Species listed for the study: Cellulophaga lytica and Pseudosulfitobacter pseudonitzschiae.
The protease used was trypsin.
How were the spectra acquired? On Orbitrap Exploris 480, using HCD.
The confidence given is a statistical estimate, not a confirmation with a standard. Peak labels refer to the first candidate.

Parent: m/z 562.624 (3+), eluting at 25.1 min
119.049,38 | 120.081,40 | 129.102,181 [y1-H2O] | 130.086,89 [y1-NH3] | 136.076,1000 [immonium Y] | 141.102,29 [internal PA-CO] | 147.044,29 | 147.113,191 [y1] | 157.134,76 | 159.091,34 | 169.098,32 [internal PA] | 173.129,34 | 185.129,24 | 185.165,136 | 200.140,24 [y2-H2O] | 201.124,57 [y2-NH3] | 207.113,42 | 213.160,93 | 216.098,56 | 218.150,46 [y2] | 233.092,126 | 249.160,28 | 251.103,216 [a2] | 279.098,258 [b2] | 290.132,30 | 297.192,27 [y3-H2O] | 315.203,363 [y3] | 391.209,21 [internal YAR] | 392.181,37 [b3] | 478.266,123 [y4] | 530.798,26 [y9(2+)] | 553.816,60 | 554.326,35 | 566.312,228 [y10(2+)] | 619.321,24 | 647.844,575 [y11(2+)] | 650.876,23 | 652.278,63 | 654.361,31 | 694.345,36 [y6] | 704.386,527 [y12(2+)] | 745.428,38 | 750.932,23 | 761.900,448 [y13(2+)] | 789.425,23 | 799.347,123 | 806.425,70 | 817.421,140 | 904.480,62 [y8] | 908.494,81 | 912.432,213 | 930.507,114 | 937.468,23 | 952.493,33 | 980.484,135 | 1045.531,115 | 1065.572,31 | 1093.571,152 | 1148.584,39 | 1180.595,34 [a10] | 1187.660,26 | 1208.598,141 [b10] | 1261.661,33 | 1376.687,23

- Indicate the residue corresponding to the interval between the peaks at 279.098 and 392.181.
  The match is leucine or isoleucine (L/I): gap 113.083, residue mass 113.084.

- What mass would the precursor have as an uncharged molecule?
  1684.850 Da [(m/z − 1.00728) × 3].

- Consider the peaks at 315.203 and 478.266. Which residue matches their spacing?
  The residue mass of tyrosine (Y) is 163.063, which matches the gap of 163.063.

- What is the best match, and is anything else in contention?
  YDIYARPISEYPAK - near certain

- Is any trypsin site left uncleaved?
  Missed cleavages: none.

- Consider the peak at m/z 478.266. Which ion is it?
  Assignment for m/z 478.266: y4, i.e. the last 4 residues (YPAK), charge 1+.